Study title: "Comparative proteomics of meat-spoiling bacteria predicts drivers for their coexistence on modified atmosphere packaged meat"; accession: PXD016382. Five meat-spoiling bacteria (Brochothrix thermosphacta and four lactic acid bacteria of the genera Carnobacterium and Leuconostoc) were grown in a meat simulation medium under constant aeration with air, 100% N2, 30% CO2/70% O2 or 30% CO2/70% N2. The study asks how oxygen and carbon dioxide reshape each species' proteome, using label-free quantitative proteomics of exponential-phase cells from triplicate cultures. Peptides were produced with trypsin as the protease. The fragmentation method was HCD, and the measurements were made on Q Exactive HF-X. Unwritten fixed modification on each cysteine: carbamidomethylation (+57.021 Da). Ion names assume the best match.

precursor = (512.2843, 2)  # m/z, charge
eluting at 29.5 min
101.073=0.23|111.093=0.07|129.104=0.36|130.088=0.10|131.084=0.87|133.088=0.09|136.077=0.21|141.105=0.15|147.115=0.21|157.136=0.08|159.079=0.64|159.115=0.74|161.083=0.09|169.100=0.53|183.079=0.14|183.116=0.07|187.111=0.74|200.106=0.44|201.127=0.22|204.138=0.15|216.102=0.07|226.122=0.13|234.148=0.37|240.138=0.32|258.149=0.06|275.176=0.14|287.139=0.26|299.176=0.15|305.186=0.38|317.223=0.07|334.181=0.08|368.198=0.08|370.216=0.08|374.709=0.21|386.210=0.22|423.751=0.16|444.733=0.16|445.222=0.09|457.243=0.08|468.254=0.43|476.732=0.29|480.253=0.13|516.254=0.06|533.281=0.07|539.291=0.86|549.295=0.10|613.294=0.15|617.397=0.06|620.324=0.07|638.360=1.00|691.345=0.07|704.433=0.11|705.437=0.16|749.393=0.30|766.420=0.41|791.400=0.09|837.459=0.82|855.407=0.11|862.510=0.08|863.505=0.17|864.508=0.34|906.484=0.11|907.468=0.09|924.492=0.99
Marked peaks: 101.07 = immonium Q, 129.10 = y1-H2O, 130.09 = y1-NH3, 131.08 = SA-CO internal, 136.08 = immonium Y, 147.12 = y1, 159.08 = SA internal, 159.12 = a2, 169.10 = b2-H2O, 187.11 = b2, 200.11 = AQ internal, 234.15 = y2, 240.14 = b3-H2O, 258.15 = b3, 287.14 = SAQ internal, 299.18 = AQV internal, 305.19 = y3, 334.18 = VAY internal, 368.20 = b4-H2O, 370.22 = AQVA internal, 374.71 = y7-H2O²⁺, 386.21 = b4, 468.25 = y4, 539.29 = y5, 638.36 = y6, 749.39 = y7-NH3, 766.42 = y7, 837.46 = y8, 906.48 = y9-H2O, 907.47 = y9-NH3, 924.49 = y9
Top candidate: VSAQVAYASK
Conf.: high, 99%
Modified residues: none; Formula: C45H74N12O15; Calculated monoisotopic mass: 1022.5397 Da; Matched intensity: 75%; Bonds covered: 9 of 9; From protein: Diaminopimelate decarboxylase (lysA, A0A1D2KJ48); Position in protein: 57-66; Measured neutral mass: 1022.554 Da; Order not shown by the fragments: none